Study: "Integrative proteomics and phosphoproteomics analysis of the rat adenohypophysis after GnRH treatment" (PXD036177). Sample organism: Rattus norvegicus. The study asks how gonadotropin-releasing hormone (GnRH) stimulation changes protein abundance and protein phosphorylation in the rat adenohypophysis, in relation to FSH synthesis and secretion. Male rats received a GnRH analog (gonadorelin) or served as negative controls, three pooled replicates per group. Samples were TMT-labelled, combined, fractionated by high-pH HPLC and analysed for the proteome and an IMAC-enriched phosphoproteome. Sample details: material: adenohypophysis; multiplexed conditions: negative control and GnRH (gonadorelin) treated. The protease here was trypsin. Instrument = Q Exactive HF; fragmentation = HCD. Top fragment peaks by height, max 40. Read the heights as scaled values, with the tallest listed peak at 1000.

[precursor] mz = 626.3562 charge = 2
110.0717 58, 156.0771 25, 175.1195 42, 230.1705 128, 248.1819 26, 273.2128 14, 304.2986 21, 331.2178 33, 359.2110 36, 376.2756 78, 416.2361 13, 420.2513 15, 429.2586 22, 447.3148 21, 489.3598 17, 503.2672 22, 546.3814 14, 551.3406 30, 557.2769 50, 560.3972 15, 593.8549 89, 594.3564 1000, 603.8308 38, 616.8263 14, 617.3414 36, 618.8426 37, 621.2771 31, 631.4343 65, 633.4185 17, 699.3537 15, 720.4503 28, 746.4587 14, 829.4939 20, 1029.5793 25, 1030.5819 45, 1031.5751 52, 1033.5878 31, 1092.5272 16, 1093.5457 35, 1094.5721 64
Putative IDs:
1) (+229.16)-EM(+15.99)DAALK(+229.16) [0.90]
Modified residues: a TMT 6/10/11-plex tag on the N-terminus, oxidation on M2 and a TMT 6/10/11-plex tag on K7 | Chemical formula: C48[13C]8H96N10[15N]2O17S | Share of listed intensity explained: 64% | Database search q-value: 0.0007 | Source protein: Inter-alpha-trypsin inhibitor heavy chain H3 (Itih3, Q63416) | Precursor neutral mass: 1250.698 Da
Peak labels: y1 = 376.2756, y2 = 489.3598, y3 = 560.3972, y4 = 631.4343, y5 = 746.4587, b1 = 359.2110, b3 = 621.2771, y6-CH4SO = 829.4939, b3-CH4SO = 557.2769, b5-CH4SO = 699.3537, a1 = 331.2178, p-CH4SO^2 = 594.3564, intact tag = 230.1705